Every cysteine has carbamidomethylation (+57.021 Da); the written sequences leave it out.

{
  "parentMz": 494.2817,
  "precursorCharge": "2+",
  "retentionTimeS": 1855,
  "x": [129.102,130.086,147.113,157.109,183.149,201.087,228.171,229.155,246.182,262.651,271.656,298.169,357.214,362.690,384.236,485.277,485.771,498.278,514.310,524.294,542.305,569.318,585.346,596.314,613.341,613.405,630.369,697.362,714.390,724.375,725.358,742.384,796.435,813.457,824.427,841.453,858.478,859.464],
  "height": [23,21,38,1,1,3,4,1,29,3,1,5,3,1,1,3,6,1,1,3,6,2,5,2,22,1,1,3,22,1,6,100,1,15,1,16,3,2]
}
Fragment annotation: {"742.384": "b7", "147.113": "y1", "246.182": "y2", "129.102": "y1-H2O", "714.390": "a7", "613.341": "b6", "130.086": "y1-NH3", "841.453": "b8", "813.457": "a8", "725.358": "b7-NH3", "542.305": "b5", "485.771": "prec-NH3++", "585.346": "a6", "298.169": "b6-H2O++", "228.171": "y2-H2O", "262.651": "b5-H2O++", "524.294": "b5-H2O", "201.087": "AE internal", "485.277": "prec-H2O++", "357.214": "y3-H2O", "596.314": "b6-NH3", "384.236": "b3", "229.155": "y2-NH3", "724.375": "b7-H2O", "271.656": "b5++", "362.690": "b7-H2O++", "824.427": "b8-NH3", "514.310": "a5"}
Candidate: RLNGTAEVK
Confidence in the match: 99%
Mods: none | Elemental formula: C41H74N14O14 | Precursor error: -2.1 ppm | Share of listed intensity explained: 95% | Bonds covered: 5 of 8 | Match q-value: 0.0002 | Neutral mass: 986.549 Da | Specificity: one end was not made by the enzyme | Order taken from the database: R1-N3, G4-T5

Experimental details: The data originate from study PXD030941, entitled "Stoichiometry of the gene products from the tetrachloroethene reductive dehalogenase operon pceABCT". Biological source: Dehalobacter restrictus. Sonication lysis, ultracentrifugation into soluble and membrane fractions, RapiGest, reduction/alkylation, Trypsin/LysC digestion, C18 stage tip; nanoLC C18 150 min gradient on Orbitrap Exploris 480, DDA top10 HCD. Enzyme used for proteolysis: trypsin. MS instrument: Orbitrap Exploris 480 | fragmentation: HCD.